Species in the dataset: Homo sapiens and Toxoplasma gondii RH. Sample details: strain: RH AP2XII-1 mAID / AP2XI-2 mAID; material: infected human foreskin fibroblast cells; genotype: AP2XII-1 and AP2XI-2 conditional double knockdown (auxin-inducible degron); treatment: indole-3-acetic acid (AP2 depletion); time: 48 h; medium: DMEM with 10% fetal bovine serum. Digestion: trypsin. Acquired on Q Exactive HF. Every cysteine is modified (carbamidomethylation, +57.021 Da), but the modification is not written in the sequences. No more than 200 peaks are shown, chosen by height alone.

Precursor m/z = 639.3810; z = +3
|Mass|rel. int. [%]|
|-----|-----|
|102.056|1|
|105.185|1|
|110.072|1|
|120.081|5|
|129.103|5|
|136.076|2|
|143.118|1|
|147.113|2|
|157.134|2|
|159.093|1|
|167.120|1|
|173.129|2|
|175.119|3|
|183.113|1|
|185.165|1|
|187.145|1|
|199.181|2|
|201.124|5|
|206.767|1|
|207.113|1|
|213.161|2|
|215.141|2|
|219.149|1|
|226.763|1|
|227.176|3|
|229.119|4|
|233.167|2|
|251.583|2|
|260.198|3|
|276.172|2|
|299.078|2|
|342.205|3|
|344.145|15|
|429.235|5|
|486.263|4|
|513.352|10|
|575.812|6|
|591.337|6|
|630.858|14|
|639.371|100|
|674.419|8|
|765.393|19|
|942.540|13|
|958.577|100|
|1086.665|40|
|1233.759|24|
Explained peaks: y1 +K at 147.113 | y2 +L at 260.198 | y9 at 1086.665 | y10 +F at 1233.759 | b2 +LD at 229.119 | b3 +D at 344.145 | b8 at 958.577 | y1-H2O at 129.103 | a2 at 201.124 | internal-II-CO at 199.181 | internal-II at 227.176 | internal-FK at 276.172 | internal-DII at 342.205 | imm. F at 120.081
Hits:
#1 LDDIIIFKPLNINFLK (confidence 90%)
Elemental formula: C93H150N20O23
Calculated mass: 1915.1183 Da
Precursor error: +1.5 ppm
Share of listed intensity explained: 50%
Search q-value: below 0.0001
Observed mass: 1915.121 Da
Order not shown by the fragments: L1-D2, P9-F14